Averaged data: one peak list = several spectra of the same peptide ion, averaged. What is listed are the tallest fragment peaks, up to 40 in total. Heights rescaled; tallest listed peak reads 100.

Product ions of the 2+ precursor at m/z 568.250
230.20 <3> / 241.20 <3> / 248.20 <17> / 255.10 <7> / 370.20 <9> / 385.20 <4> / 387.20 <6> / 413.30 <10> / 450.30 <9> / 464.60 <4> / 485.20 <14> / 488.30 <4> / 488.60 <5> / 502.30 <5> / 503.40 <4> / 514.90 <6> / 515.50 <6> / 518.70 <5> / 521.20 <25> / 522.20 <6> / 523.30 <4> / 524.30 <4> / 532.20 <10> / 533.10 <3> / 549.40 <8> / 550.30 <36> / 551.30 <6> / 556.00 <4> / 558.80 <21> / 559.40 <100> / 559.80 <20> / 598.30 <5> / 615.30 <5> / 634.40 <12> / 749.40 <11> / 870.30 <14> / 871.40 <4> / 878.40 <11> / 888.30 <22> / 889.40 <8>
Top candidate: C[Carbamidomethyl]PEDIASDTK
How sure: 99%
Mods: carbamidomethylation on C1
Elemental formula: C45H74N12O20S
Monoisotopic mass: 1134.4863 Da
Order taken from the database: S7-D8, T9-K10
Ions assigned:
248.20: y2+
450.30: y4+
521.20: y5+
634.40: y6+
749.40: y7+
878.40: y8+
488.30: y9++
387.20: b3+
502.30: b4+
615.30: b5+
888.30: b8+
485.20: b4-NH3+
870.30: b8-H2O+
559.40: precursor-H2O++
522.20: y5+ M+1
871.40: b8-H2O+ M+1
889.40: b8+ M+1

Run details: Organism of origin: Schizosaccharomyces pombe. Peptide fragmentation: CID. Fragments were measured at unit resolution, so match them within 0.5 m/z.